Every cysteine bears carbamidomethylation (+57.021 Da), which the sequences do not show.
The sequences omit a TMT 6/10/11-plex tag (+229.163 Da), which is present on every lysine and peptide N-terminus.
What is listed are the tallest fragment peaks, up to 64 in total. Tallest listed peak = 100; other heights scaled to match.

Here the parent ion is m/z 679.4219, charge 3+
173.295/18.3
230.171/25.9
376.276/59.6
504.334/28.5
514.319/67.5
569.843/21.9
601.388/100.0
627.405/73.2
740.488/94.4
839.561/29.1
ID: GLNLLVNNAAILPQK
Match confidence: 0.99
Modified residues: only the fixed ones
Calculated monoisotopic mass: 2035.2559 Da
Matched intensity: 92%
Backbone bonds with an ion: 7 of 14
Residues the ladder does not order: G1-N3, N7-L12
Matched peaks: 230.171 (intact tag); 376.276 (y1); 504.334 (y2); 514.319 (b3); 601.388 (y3); 627.405 (b4); 740.488 (b5); 839.561 (b6)

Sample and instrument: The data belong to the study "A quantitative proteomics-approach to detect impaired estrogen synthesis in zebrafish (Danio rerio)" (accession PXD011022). The biological material was derived from Danio rerio. Recorded for this sample: material: liver; time: 21 days exposure. Digested with trypsin. The experiment used Q Exactive as its mass spectrometer.